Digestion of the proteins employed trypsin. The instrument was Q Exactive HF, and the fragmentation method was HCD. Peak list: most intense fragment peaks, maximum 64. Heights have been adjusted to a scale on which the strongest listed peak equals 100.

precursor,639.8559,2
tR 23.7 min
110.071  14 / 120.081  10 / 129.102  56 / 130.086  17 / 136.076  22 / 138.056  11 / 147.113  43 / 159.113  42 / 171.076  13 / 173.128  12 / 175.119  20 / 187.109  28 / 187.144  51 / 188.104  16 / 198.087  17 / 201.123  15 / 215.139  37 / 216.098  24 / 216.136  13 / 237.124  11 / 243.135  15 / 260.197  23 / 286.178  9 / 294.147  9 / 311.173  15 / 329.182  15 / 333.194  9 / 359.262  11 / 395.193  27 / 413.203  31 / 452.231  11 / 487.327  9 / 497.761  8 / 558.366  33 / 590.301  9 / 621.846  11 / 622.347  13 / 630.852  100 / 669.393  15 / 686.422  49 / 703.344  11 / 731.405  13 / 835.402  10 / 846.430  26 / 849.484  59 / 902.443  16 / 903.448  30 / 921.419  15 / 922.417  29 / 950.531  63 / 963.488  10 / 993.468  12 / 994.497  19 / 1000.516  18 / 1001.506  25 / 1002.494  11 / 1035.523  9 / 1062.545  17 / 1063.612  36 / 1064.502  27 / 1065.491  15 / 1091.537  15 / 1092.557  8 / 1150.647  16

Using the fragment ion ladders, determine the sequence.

Precursor record: m/z 639.8559 | charge 2+ | neutral mass 1277.697 Da.

y series, C-terminal end first, starting from the mass of water plus a proton (19.018):
y1 147.113: +128.095 = K
y2 260.197: +113.084 = L/I
y3 359.262: +99.065 = V
y4 487.327: +128.065 = Q
y5 558.366: +71.039 = A
y6 686.422: +128.056 = Q
y7 849.484: +163.062 = Y
y8 950.531: +101.047 = T
y9 1063.612: +113.081 = L/I
y10 1150.647: +87.035 = S
From: last y ion; to: whole peptide (MH+); difference: 128.06 = Q

b series, N-terminal residue first, counted from a proton (1.007):
b2 216.098: +215.091 = a gap, perhaps N + T, or Q + S
b3 329.182: +113.084 = L/I

QSLTYQAQVIK, calculated mass 1277.698 Da, is the peptide that was matched. The steps do not tell L from I, so the letters chosen there are not shown by the ladders.

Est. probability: 99%
Peak identities:
129.102  y1-H2O+
130.086  y1-NH3+
136.076  immonium Y
147.113  y1+
173.128  internal-SL-CO
187.144  internal-LT-CO
188.104  a2+
198.087  b2-H2O+
201.123  internal-SL
215.139  internal-LT
216.098  b2+
260.197  y2+
311.173  b3-H2O+
329.182  b3+
359.262  y3+
413.203  b4-NH3+
487.327  y4+
558.366  y5+
630.852  precursor-H2O++
669.393  y6-NH3+
686.422  y6+
703.344  b6-H2O+
849.484  y7+
902.443  b8-H2O+
950.531  y8+
1001.506  b9-H2O+
1002.494  b9-NH3+
1063.612  y9+
1150.647  y10+